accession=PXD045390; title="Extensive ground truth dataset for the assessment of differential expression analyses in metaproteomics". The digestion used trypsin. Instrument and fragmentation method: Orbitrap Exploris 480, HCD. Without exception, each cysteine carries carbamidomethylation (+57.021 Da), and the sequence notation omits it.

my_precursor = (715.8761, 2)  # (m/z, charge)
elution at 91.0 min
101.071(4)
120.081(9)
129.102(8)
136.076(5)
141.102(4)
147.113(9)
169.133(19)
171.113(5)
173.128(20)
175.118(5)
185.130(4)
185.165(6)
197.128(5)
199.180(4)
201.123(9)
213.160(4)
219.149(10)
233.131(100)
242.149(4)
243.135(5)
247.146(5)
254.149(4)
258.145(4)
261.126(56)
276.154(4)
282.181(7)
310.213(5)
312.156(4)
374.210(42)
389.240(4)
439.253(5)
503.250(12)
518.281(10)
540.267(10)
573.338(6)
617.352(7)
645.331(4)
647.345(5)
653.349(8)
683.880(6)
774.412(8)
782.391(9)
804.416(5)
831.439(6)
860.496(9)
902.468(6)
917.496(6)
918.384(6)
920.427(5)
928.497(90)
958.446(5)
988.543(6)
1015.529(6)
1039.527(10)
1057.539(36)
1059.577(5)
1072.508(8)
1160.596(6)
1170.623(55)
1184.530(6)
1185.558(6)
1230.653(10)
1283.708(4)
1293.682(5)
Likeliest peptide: M(+15.99)ILEPDVVEIEK (0.99)
Modified residues: oxidation on M1; Monoisotopic mass: 1429.7374 Da; Mass error: +0.1 ppm; Matched intensity: 66%; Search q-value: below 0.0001; Measured neutral mass: 1429.738 Da
Fragment assignments: 129.102 y1-H2O; 147.113 y1; 197.128 b2-CH4SO; 233.131 a2; 243.135 internal-LE; 258.145 y2-H2O; 261.126 b2; 276.154 y2; 310.213 b3-CH4SO; 312.156 internal-PDV; 374.210 b3; 389.240 y3; 439.253 b4-CH4SO; 503.250 b4; 518.281 y4; 540.267 internal-PDVVE; 617.352 y5; 653.349 internal-PDVVEI; 683.880 p-CH4SO++; 831.439 y7; 928.497 y8; 1039.527 y9-H2O; 1057.539 y9; 1170.623 y10; 1283.708 y11
Looks chimeric with: IVEDM(+15.99)ANEIVLQNSPVTTR/3 at m/z 715.70, with 175.118 y1; 213.160 b2; 573.338 y5; 774.412 y7; 902.468 y8; 918.384 b8